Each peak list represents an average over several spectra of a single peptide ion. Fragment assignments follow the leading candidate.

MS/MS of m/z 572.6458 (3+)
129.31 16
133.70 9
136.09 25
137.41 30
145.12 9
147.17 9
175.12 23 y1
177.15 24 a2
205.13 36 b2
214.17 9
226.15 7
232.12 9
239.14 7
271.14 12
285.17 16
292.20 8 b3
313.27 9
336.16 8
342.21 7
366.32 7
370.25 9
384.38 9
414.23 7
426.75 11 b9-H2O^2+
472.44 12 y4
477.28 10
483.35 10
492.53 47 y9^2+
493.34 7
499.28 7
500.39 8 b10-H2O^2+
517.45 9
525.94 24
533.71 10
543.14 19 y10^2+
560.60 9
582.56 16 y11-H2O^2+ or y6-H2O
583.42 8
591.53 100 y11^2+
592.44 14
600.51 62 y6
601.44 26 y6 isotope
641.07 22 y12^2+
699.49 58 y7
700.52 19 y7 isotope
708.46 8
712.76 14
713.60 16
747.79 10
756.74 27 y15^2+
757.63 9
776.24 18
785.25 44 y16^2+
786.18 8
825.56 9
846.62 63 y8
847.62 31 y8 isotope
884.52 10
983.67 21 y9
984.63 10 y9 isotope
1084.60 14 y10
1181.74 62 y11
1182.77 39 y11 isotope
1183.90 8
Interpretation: FGSGSVPTHFVGAALLR (confidence 99%)
Modified residues: none
Molecular formula: C79H122N22O21
Explained intensity: 65%
Backbone bonds with an ion: 12 of 16

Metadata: Origin (species): Zea mays. Ion dissociation was performed by HCD. Fragment tolerance: 0.5 m/z.